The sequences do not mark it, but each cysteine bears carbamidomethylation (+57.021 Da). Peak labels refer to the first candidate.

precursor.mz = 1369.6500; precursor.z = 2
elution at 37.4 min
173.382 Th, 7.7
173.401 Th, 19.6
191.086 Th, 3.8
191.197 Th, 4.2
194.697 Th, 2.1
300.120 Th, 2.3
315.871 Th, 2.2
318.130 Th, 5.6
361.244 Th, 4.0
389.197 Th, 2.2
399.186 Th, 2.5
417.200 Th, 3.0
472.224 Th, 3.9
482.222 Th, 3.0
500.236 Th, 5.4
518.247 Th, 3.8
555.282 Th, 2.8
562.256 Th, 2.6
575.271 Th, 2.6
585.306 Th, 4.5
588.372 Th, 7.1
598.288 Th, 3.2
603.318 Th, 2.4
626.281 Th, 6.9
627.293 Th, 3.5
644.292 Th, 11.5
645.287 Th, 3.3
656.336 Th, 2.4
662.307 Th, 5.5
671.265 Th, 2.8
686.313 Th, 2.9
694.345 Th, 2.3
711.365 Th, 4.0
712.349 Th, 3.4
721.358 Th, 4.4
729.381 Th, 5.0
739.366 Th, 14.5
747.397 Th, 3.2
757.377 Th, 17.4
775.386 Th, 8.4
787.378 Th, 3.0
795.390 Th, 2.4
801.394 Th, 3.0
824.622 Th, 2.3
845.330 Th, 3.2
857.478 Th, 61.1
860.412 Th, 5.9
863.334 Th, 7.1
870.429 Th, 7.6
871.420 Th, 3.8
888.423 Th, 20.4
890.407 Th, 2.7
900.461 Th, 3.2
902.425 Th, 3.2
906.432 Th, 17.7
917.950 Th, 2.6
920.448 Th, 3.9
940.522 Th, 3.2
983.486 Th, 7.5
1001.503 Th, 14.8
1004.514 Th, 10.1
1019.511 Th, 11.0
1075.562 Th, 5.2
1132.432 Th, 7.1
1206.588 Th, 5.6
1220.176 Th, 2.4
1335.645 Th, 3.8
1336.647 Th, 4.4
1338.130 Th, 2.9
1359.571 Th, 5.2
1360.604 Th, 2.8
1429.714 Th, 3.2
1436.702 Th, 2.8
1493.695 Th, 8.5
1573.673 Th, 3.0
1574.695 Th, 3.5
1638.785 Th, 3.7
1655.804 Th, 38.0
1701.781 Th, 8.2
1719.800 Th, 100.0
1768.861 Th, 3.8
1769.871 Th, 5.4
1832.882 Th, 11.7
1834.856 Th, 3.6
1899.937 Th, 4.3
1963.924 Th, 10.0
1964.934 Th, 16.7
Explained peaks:
361.24  y3 +TIK
588.37  y5 +NI
857.48  y8 +PGD
1004.51  y9 +M[+15.9949]
1075.56  y10 +A
1206.59  y11 +M
1335.65  y12 +E
1436.70  y13 +T
1493.70  y14 +G
1719.80  y16 +PE
860.41  y16^2
1832.88  y17 +L
1963.92  y18 +M
318.13  b3 +TTD
417.20  b4 +V
518.25  b5 +T
575.27  b6 +G
662.31  b7 +S
775.39  b8 +I
906.43  b9 +M
1019.51  b10 +L
1429.71  y14-64
1655.80  y16-64
1701.78  y16-18
1899.94  y18-64
300.12  b3-18
399.19  b4-18
500.24  b5-18
644.29  b7-18
757.38  b8-18
888.42  b9-18
1001.50  b10-18
598.29  internal PGDNIT
1336.65  y12 iso1
1964.93  y18 iso1
Match: TTDVTGSIMLPEGTEMAM[+15.9949]PGDNITIK [99%]
Modifications: oxidation on M18; Theoretical neutral mass: 2737.2860 Da; Mass error: -0.2 ppm; Matched intensity: 67%; Bonds covered: 17 of 25; Protein: Elongation factor Tu (tuf, A0A0D8FWX0); Species: Ferrimicrobium acidiphilum; Observed mass: 2737.285 Da; Order not fixed by the main ion series: T1-D3, P11-E12, P19-D21, N22-I23, T24-K26

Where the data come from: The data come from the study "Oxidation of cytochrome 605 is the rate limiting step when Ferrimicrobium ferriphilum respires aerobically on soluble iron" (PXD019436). The material is from Ferrimicrobium acidiphilum DSM 19497. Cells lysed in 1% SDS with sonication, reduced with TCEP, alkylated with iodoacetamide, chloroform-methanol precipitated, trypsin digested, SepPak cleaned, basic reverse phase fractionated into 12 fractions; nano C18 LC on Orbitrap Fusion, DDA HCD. The sample: run type: fraction series; strain: DSM 19497; material: cells; fraction: basic reverse phase fraction 09. The digest was prepared with trypsin. Recorded with HCD fragmentation (instrument: Orbitrap Fusion).